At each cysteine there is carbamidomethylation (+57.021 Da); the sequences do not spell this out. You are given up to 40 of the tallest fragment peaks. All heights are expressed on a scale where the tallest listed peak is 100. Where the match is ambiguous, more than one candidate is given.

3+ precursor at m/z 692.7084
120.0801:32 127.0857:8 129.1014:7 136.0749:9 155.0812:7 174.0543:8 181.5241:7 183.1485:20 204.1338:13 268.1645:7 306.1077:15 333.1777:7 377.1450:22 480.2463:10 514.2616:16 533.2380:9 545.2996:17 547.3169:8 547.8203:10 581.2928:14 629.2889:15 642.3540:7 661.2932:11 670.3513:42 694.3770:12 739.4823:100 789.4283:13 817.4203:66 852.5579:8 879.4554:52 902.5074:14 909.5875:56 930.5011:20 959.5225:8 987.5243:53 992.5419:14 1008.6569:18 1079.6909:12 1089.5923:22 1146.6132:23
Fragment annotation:
204.1338 → y2
333.1777 → y3
480.2463 → y4
581.2928 → y5
694.3770 → y6
879.4554 → y8
992.5419 → y9
1089.5923 → y10
545.2996 → y10^2
1146.6132 → y11
514.2616 → b4
670.3513 → b6
817.4203 → b7
930.5011 → b8
987.5243 → b9
129.1014 → y1-18
127.0857 → b2-17^2
642.3540 → a6
789.4283 → a7
902.5074 → a8
155.0812 → int. GP
268.1645 → int. LGP
120.0801 → immonium F
Ranked matches:
#1 RIEN(+0.98)GVFLGPIGQLTFEGK	0.95
Elemental formula: C95H150N24O28 | Error: -0.9 ppm | Explained intensity: 59% | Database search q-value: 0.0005 | Species: Pisum sativum | Neutral mass: 2075.103 Da | Residues whose order the peaks leave open: R1-N4, G5-V6, G12-Q13, G18-K19

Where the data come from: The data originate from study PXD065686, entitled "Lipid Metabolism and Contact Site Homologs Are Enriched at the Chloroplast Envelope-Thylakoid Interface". Taxon: Lathyrus oleraceus. Experimental condition: material: chloroplast membrane fraction; extract: sucrose gradient membrane fraction, in-gel tryptic digest. The proteins underwent trypsin digestion. Acquisition instrument: Orbitrap Eclipse.